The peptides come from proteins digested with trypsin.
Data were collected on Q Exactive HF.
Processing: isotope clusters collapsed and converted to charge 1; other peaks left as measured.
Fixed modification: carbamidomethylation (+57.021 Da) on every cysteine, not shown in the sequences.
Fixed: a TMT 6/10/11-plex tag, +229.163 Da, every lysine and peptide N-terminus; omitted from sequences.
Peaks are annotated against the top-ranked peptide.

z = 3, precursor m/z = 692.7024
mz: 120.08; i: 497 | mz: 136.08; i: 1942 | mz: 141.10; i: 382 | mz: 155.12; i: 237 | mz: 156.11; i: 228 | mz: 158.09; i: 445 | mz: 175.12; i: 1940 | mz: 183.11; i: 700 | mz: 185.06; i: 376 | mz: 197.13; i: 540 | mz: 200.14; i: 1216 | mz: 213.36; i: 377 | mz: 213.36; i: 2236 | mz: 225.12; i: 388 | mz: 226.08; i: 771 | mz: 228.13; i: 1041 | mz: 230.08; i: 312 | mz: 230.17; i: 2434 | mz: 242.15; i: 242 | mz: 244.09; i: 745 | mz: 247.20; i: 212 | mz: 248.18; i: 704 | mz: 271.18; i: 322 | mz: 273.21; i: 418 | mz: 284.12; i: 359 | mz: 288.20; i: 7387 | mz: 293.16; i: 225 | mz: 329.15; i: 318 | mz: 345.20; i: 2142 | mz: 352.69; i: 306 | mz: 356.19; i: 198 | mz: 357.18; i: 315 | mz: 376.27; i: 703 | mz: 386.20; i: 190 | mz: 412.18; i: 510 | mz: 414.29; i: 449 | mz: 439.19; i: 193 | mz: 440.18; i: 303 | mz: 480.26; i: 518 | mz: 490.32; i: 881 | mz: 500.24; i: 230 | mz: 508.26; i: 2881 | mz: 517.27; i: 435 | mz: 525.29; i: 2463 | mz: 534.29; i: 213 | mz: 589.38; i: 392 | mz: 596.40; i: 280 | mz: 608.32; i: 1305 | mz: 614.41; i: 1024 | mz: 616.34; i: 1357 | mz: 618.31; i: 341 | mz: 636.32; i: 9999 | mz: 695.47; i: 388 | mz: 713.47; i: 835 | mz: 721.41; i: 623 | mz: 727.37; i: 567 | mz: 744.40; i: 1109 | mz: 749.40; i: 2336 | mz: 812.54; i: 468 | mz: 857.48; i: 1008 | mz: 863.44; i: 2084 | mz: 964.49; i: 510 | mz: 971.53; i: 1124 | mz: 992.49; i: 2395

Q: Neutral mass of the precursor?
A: 2075.085 Da [(m/z − 1.00728) × 3].

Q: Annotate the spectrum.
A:
y1 +R	175.12
y2 +L	288.20
y4 +ND	517.27
y5 +V	616.34
y6 +Q	744.40
y7 +I	857.48
y8 +N	971.53
b1 +D	345.20
b2 +Y	508.26
b3 +Q	636.32
b4 +I	749.40
b5 +N	863.44
b6 +E	992.49
y1-NH3	158.09
y2-NH3	271.18
y3-NH3	386.20
y4-NH3	500.24
y6-NH3	727.37
y9-NH3^2+	534.29
b3-H2O	618.31
a2	480.26
a3	608.32
a4	721.41
a6	964.49
int IN-CO	200.14
int NE-H2O	226.08
int IN	228.13
int ND	230.08
int QI	242.15
int NE	244.09
int VND	329.15
int QIN	356.19
int INE	357.18
imm. Y	136.08
tag ion	230.17

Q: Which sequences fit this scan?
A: DYQINELNIQVNDLR (confident)